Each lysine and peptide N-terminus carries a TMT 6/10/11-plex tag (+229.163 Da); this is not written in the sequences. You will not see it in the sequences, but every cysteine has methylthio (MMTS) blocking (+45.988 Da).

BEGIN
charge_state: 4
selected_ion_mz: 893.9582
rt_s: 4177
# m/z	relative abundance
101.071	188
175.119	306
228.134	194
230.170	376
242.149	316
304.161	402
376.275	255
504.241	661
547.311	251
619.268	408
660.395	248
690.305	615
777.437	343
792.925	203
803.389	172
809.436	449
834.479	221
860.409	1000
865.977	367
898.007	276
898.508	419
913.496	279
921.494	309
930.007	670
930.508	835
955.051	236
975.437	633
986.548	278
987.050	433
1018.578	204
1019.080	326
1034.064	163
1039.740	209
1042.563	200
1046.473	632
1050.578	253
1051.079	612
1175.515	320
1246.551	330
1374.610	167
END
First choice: M[Oxidation]VALMQEKN[Ammonia-loss]DLQLQVQAEADGLADAEER, probability 0.40 / M[Oxidation]VALMQ[Ammonia-loss]EKNDLQLQVQAEADGLADAEER, probability 0.30
The fragments leave the site open.
Measured neutral mass: 3571.804 Da
Ions assigned under the best match: [(175.119, "y1"), (304.161, "y2"), (504.241, "y4"), (619.268, "y5"), (690.305, "y6"), (803.389, "y7"), (860.409, "y8"), (975.437, "y9"), (1046.473, "y10"), (1175.515, "y11"), (1246.551, "y12"), (1374.610, "y13"), (547.311, "b3"), (660.395, "b4"), (228.134, "int(QV)"), (242.149, "int(LQ)"), (101.071, "imm. Q"), (230.170, "cleaved tag")]

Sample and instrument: Source species: Mus musculus. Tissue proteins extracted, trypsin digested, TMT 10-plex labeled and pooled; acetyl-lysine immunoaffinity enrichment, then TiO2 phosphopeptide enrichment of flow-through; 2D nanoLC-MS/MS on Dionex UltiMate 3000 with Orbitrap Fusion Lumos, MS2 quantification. Experimental condition: strain: C57BL/6J; material: quadriceps muscle; extract: TiO2 phosphopeptide enrichment (acetyl-lysine flow-through); sex: male; mixed groups: young, aged, aged + Corylin, pooled reference. Digestion enzyme: trypsin. Which instrument? Orbitrap Fusion Lumos.